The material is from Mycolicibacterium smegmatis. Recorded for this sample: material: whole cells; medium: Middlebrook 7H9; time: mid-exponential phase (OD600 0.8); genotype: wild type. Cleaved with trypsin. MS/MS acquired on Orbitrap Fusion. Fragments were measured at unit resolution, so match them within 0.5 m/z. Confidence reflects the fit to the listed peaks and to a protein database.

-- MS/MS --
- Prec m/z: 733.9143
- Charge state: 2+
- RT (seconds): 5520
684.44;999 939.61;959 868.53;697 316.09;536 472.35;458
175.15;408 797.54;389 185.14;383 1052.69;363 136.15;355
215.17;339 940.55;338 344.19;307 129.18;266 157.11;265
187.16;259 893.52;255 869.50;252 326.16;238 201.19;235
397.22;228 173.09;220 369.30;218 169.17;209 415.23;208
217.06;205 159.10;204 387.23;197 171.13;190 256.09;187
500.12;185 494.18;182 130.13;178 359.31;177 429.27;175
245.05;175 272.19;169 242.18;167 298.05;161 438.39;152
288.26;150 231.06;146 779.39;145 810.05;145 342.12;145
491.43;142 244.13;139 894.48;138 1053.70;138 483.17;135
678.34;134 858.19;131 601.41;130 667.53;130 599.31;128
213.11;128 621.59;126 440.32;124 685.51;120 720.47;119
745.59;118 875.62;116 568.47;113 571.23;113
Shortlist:
#1 VDEALAALPDIAIR [0.99]
Calculated mass: 1465.8140 Da | Bond coverage: 11 of 13 | Organism: Mycolicibacterium smegmatis | Stretches of unproven order: V1-D2, P9-D10
Fragment matches: {"175.15": "y1", "288.26": "y2", "359.31": "y3", "472.35": "y4", "684.44": "y6", "797.54": "y7", "868.53": "y8", "939.61": "y9", "1052.69": "y10", "215.17": "b2", "344.19": "b3", "415.23": "b4", "599.31": "b6", "157.11": "y1-H2O", "326.16": "b3-H2O", "397.22": "b4-H2O", "187.16": "a2", "316.09": "a3", "387.23": "a4", "685.51": "y6 isotope", "869.50": "y8 isotope", "940.55": "y9 isotope", "1053.70": "y10 isotope"}